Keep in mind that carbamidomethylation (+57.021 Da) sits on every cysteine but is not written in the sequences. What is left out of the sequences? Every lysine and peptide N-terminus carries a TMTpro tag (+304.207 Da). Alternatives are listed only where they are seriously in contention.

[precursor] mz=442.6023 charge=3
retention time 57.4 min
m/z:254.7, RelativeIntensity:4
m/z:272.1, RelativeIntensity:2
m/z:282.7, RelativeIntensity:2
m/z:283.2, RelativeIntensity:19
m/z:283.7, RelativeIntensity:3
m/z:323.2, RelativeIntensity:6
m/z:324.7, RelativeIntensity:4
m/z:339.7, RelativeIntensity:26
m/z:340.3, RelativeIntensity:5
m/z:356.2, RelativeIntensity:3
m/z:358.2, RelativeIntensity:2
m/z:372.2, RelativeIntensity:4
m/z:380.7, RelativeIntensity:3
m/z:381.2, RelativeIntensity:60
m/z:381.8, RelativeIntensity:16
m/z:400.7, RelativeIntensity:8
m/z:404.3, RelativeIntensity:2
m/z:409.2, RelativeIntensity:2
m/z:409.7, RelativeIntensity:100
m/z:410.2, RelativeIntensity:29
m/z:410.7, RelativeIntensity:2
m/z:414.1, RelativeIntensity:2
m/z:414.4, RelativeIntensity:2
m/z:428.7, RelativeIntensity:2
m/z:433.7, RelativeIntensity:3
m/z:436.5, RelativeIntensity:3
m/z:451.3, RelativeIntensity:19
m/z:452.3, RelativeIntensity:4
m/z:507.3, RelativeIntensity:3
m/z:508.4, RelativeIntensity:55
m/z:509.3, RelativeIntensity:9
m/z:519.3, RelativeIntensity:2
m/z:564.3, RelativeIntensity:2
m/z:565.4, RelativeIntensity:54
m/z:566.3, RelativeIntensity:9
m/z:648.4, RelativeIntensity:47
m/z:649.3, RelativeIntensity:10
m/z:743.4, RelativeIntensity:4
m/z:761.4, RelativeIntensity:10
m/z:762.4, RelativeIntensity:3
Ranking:
1) DVELGGK | high
Modified residues: only the fixed ones | Chemical formula: C46[13C]14H102N10[15N]4O18 | Calculated monoisotopic mass: 1324.7848 Da | Backbone bonds with an ion: 5 of 6 | Protein match: Putative cytochrome P450 hydroxylase (KY5_2597, A0A291Q7Z9) | Residues: 319-325 | Residues the ladder does not order: D1-V2
Marked peaks:
451.3: y1
508.4: y2
254.7: y2^2
565.4: y3
283.2: y3^2
339.7: y4^2
404.3: y5^2
519.3: b2
648.4: b3
761.4: b4
381.2: b4^2
409.7: b5^2
743.4: b4-18
400.7: b5-18^2
452.3: y1 iso1
509.3: y2 iso1
566.3: y3 iso1
649.3: b3 iso1
762.4: b4 iso1

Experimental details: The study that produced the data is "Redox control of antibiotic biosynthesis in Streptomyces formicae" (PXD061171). The specimen is from Streptomyces formicae. The sample: material: whole-cell biomass; medium: SFM agar; time: 5 days growth. Proteins were digested with trypsin. Note that the data were acquired on Orbitrap Eclipse with CID fragmentation. Expect fragment mass errors of up to 0.5 m/z.